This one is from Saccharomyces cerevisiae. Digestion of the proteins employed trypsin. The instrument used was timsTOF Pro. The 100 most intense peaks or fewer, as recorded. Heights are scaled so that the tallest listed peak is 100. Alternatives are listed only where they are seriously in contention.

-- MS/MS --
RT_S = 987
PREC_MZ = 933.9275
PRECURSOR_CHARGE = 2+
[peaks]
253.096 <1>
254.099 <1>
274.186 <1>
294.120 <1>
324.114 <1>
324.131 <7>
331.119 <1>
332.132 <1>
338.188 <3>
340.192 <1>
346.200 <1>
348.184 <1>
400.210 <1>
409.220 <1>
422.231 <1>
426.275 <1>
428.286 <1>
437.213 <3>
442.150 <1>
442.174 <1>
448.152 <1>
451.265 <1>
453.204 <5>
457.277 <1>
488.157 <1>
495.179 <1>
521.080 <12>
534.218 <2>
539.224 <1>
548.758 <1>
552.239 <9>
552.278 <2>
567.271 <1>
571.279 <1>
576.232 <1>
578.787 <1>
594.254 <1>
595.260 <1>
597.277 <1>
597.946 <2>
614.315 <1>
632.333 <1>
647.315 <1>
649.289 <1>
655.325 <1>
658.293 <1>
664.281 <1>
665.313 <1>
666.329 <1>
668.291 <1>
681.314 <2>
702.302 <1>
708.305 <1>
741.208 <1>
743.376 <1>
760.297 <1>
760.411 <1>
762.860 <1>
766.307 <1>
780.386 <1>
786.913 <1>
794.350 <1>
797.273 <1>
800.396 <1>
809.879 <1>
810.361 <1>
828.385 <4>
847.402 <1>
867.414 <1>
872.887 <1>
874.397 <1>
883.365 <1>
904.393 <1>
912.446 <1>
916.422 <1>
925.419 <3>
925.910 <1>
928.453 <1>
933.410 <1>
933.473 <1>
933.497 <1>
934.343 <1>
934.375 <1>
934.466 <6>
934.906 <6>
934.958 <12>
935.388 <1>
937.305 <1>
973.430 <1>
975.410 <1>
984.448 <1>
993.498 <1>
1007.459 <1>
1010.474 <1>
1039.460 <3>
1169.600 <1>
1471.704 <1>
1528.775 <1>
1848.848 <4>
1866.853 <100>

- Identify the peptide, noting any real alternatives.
  DHAIDLYGDSVEVDYR, probability 99%

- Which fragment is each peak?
  1866.853 (precursor), 552.239 (b_5), 324.131 (b_3), 453.204 (y_3), 828.385 (b_7), 1039.460 (y_9), 437.213 (b_4), 925.419 (precursor-NH3 2+), 338.188 (y_2), 552.278 (y_4), 681.314 (y_5), 253.096 (b_2), 658.293 (b_12 2+), 664.281 (y_5-NH3), 867.414 (y_7), 665.313 (b_6), 800.396 (a_7), 647.315 (b_6-H2O), 780.386 (y_6), 409.220 (a_4), 649.289 (b_12-H2O 2+), 810.361 (b_7-H2O)

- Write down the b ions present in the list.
  b2, b3, b4, b5, b6, b7 and b12.

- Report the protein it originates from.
  GPI-anchor transamidase (GPI8, P49018), residues 100 to 115.

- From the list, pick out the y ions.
  y2, y3, y4, y5, y6, y7 and y9.